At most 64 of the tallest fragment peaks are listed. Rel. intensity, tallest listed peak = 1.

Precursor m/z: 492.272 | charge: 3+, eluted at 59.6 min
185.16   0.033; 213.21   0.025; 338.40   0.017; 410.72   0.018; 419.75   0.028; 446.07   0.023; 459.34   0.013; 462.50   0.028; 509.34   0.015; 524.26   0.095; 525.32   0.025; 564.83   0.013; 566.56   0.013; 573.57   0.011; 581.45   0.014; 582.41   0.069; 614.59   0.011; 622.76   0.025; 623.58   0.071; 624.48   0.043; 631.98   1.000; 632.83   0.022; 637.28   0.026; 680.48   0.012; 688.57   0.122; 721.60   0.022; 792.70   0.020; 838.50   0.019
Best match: VLVRPD[+57.0215]TLGEYR
Certainty: 55%
Could also be: none found
Observed mass: 1473.794 Da
Peak labels: {"185.16": "a2", "213.21": "b2", "419.75": "b7²⁺", "524.26": "y4", "525.32": "y4 M+1", "582.41": "y9²⁺", "622.76": "y10-H2O²⁺", "631.98": "y10²⁺", "637.28": "y5", "688.57": "y11²⁺", "838.50": "b7"}

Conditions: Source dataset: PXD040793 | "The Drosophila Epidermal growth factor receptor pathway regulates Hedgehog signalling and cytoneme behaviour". The sample derives from Drosophila melanogaster. Proteins were cut into peptides with trypsin. The peptide ions were fragmented by CID; the mass spectrometer was LTQ Orbitrap Velos. The fragment scans are low resolution (about ±0.5 m/z).